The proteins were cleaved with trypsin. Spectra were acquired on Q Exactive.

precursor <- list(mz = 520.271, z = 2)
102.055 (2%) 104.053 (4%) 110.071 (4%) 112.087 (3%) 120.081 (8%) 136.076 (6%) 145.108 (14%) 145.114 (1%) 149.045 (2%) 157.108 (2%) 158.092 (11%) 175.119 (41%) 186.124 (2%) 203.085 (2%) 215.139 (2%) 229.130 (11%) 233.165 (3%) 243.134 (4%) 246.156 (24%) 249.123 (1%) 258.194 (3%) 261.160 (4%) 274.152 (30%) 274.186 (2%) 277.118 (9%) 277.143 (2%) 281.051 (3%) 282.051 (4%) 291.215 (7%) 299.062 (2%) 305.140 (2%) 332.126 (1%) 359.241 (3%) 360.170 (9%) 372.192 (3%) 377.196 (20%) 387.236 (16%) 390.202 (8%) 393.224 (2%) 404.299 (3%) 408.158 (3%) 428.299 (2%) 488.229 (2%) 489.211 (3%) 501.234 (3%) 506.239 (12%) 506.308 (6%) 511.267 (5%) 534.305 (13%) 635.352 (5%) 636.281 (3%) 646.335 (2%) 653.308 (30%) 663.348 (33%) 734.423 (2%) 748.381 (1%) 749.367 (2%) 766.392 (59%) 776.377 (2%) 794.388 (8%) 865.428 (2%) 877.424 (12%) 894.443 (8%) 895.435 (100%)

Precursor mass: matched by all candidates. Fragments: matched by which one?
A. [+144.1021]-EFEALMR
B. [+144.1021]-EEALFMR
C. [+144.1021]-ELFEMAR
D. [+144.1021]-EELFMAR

The answer is C, [+144.1021]-ELFEMAR.

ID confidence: secure
Fragment assignments: 175.12 y1 +R, 246.16 y2 +A, 377.20 y3 +M, 506.24 y4 +E, 653.31 y5 +F, 766.39 y6 +L, 274.15 b1 +[+144.1021]-E, 387.24 b2 +L, 534.31 b3 +F, 663.35 b4 +E, 794.39 b5 +M, 865.43 b6 +A, 157.11 y1-H2O, 158.09 y1-NH3, 229.13 y2-NH3, 360.17 y3-NH3, 488.23 y4-H2O, 489.21 y4-NH3, 636.28 y5-NH3, 748.38 y6-H2O, 749.37 y6-NH3, 776.38 b5-H2O, 359.24 a2, 506.31 a3, 635.35 a4, 511.27 parent-H2O++, 203.09 int(MA), 233.17 int(LF-CO), 249.12 int(FE-CO), 261.16 int(LF), 277.12 int(FE), 332.13 int(EMA), 372.19 int(LFE-H2O), 390.20 int(LFE), 408.16 int(FEM), 102.06 immonium E, 104.05 immonium M, 112.09 immonium R-NH3, 120.08 immonium F, 145.11 tag ion